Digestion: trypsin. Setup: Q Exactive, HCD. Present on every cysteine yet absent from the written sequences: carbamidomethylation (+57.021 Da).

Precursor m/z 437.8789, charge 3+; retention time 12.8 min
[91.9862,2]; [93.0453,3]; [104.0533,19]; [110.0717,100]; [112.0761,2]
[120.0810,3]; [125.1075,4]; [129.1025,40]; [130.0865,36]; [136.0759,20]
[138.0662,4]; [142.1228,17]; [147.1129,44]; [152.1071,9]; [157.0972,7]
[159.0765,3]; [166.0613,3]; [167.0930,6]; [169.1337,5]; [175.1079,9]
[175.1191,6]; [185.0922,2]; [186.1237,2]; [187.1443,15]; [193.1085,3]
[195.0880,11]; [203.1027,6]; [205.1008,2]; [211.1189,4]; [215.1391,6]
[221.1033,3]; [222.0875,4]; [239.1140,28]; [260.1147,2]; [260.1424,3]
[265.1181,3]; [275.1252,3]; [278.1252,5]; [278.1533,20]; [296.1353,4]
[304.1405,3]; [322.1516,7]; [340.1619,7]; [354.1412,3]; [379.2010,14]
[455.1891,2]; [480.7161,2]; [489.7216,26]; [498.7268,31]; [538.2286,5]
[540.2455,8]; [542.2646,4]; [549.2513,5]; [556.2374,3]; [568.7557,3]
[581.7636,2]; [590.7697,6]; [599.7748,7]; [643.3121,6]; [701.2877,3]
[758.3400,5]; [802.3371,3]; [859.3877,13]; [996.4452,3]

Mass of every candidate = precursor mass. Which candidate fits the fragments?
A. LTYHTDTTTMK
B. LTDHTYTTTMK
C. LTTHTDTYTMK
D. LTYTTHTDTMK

C
Matched b and y ion counts: 6 for A, 6 for B, 12 for C and 6 for D.

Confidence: near certain
Marked peaks:
147.1129 → y1
278.1533 → y2
379.2010 → y3
542.2646 → y4
643.3121 → y5
758.3400 → y6
859.3877 → y7
996.4452 → y8
498.7268 → y8^2
549.2513 → y9^2
599.7748 → y10^2
215.1391 → b2
129.1025 → y1-H2O
130.0865 → y1-NH3
260.1424 → y2-H2O
489.7216 → y8-H2O^2
540.2455 → y9-H2O^2
590.7697 → y10-H2O^2
187.1443 → a2
175.1079 → internal TT-CO
185.0922 → internal TT-H2O
203.1027 → internal TT
211.1189 → internal TH-CO
221.1033 → internal TH-H2O
239.1140 → internal TH
265.1181 → internal TY
322.1516 → internal TTH-H2O
340.1619 → internal TTH
354.1412 → internal HTD
455.1891 → internal THTD
104.0533 → imm M
110.0717 → imm H
136.0759 → imm Y